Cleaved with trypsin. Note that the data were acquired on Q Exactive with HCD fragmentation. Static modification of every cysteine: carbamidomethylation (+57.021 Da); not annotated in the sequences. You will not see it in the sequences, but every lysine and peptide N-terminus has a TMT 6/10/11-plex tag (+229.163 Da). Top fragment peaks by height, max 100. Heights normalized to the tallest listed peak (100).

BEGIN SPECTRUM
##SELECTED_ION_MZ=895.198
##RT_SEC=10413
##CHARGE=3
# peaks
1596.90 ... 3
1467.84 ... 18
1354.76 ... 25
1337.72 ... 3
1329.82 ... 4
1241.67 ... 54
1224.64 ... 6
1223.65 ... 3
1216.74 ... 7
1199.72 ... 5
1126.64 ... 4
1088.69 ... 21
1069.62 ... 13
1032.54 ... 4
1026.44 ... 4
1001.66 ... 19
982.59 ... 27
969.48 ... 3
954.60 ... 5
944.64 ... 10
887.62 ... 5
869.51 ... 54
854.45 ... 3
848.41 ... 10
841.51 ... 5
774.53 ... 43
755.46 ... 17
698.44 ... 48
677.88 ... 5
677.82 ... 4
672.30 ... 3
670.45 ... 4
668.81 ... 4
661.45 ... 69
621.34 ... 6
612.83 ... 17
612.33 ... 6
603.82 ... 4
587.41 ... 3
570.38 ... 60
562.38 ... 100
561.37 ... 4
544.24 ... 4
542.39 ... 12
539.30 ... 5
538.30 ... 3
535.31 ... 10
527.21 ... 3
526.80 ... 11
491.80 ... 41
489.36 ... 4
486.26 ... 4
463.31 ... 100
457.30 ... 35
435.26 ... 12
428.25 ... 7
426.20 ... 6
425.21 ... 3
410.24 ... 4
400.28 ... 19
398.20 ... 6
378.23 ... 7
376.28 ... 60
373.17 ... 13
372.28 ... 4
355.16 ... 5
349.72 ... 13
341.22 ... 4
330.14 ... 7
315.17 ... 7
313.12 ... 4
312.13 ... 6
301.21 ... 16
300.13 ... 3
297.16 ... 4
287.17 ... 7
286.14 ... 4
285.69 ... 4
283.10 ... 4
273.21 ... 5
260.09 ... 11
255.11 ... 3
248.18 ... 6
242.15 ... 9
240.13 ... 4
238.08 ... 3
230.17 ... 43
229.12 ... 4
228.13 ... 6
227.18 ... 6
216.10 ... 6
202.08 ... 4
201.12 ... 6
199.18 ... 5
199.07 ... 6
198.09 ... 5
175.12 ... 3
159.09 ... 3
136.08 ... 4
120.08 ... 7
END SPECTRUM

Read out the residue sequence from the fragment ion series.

The uncharged mass of the precursor at m/z 895.198 (3+) is 2682.572 Da.

y ions read from the C-terminal end; the starting point is water plus a proton (19.018):
y1 376.28: +357.26 = K(+229.16)
y2 463.31: +87.03 = S
y3 562.38: +99.07 = V
y4 661.45: +99.07 = V
y5 774.53: +113.08 = L/I
y6 887.62: +113.09 = L/I
y7 944.64: +57.02 = G
y8 1001.66: +57.02 = G
y9 1088.69: +87.03 = S
y10 1216.74: +128.05 = Q
y11 1329.82: +113.08 = L/I
Delta (MH+ - last y): 1353.76 = residues left unassigned

From the N-terminus, the b series, with one proton (1.007) as its origin:
b1 301.21: +300.20 = A with the terminal +229.16
b2 400.28: +99.07 = V
b3 457.30: +57.02 = G
b4 570.38: +113.08 = L/I
b5 698.44: +128.06 = Q
b6 755.46: +57.02 = G
b7 869.51: +114.05 = N
b8 982.59: +113.08 = L/I
b9 1069.62: +87.03 = S
b10 1126.64: +57.02 = G
b11 1241.67: +115.03 = D
b12 1354.76: +113.09 = L/I
b13 1467.84: +113.08 = L/I

The matching peptide is AVGIQGNLSGDLLQSGGLLVVSK; 2682.569 Da is its calculated mass. The masses do not tell L from I, so that choice is not read from the ladders.

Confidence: 99%
Peak identities:
  198.09 internal QS-H2O
  199.18 internal LL-CO
  201.12 internal LS
  202.08 internal SGG
  216.10 internal QS
  227.18 internal LL
  228.13 internal NL
  229.12 internal DL
  230.17 tag ion
  242.15 internal IQ
  260.09 internal SGD
  273.21 a1
  286.14 internal GDL
  297.16 internal NLS-H2O
  300.13 internal QGN
  301.21 b1
  315.17 internal NLS
  330.14 internal QSGG
  341.22 internal GGLL
  372.28 a2
  373.17 internal LSGD
  376.28 y1
  400.28 b2
  457.30 b3
  463.31 y2
  542.39 a4
  562.38 y3
  570.38 b4
  661.45 y4
  670.45 a5
  698.44 b5
  755.46 b6
  774.53 y5
  841.51 a7
  869.51 b7
  887.62 y6
  944.64 y7
  954.60 a8
  982.59 b8
  1001.66 y8
  1069.62 b9
  1088.69 y9
  1126.64 b10
  1199.72 y10-NH3
  1216.74 y10
  1223.65 b11-H2O
  1224.64 b11-NH3
  1241.67 b11
  1329.82 y11
  1337.72 b12-NH3
  1354.76 b12
  1467.84 b13